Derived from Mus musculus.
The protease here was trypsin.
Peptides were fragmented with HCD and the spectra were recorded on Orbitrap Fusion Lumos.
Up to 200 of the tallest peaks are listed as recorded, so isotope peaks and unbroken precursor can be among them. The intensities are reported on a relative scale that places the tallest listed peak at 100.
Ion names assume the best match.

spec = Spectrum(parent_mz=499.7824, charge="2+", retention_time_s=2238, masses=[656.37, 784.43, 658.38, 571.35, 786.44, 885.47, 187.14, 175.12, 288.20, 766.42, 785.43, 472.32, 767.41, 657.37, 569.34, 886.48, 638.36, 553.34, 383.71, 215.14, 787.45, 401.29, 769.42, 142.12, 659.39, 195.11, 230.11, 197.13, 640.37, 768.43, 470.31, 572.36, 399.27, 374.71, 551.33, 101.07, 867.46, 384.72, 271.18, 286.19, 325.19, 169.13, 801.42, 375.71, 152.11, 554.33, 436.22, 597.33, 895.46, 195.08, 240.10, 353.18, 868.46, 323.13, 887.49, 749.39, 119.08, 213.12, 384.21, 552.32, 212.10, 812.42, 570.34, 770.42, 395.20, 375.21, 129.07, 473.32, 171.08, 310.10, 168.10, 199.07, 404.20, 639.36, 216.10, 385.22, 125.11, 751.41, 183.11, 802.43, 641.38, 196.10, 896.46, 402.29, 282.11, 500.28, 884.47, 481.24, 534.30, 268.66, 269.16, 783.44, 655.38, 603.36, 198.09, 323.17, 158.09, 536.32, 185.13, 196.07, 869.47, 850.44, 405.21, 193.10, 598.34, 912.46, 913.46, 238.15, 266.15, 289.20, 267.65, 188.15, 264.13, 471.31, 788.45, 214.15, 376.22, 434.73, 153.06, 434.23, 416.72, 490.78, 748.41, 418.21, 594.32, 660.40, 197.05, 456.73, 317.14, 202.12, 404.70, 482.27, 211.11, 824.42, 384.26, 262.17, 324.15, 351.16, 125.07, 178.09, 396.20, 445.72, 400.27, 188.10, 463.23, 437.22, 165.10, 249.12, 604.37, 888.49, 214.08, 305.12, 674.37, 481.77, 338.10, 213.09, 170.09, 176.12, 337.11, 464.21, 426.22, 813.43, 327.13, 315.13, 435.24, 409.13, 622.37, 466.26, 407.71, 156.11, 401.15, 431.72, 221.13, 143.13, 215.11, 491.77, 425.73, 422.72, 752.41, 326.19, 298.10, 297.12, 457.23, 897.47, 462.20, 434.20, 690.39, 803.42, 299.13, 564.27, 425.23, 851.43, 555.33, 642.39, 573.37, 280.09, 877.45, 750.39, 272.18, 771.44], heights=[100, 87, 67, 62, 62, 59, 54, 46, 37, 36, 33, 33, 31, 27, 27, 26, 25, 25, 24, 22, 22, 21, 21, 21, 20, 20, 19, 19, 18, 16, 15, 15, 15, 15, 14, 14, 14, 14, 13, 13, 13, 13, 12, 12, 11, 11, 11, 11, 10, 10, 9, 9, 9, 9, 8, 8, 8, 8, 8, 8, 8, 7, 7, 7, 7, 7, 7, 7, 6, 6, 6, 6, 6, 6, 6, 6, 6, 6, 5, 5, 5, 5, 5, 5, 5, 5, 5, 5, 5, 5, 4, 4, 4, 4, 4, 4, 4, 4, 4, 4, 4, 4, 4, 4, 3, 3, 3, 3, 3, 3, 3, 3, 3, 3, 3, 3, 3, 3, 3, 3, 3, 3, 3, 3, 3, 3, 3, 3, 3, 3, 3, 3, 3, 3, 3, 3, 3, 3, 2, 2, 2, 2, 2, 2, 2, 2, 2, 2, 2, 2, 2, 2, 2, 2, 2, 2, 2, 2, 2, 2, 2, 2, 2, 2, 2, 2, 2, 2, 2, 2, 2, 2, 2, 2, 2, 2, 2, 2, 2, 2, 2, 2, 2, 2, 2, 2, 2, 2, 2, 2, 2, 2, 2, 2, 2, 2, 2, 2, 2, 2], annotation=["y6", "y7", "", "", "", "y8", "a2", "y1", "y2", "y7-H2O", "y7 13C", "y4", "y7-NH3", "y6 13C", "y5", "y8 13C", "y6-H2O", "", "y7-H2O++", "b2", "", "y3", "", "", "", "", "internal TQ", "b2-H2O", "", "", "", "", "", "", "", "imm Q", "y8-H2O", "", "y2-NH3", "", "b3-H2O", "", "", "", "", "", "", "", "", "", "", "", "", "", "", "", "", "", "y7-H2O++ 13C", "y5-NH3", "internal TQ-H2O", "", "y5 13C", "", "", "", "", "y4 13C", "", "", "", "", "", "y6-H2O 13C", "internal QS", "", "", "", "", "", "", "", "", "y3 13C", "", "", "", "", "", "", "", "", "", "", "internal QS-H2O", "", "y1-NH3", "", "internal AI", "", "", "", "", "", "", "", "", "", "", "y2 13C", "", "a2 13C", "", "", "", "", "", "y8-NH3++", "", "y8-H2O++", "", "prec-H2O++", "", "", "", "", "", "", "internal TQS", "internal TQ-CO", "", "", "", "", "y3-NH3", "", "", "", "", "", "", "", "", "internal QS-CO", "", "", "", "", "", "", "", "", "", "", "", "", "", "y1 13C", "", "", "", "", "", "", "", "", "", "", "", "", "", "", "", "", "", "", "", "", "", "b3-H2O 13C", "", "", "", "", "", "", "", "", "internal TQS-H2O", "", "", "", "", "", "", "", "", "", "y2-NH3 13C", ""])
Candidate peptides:
* ITQSN(-17.03)AILR [more likely than not, 75%]
* something else [less likely, 25%]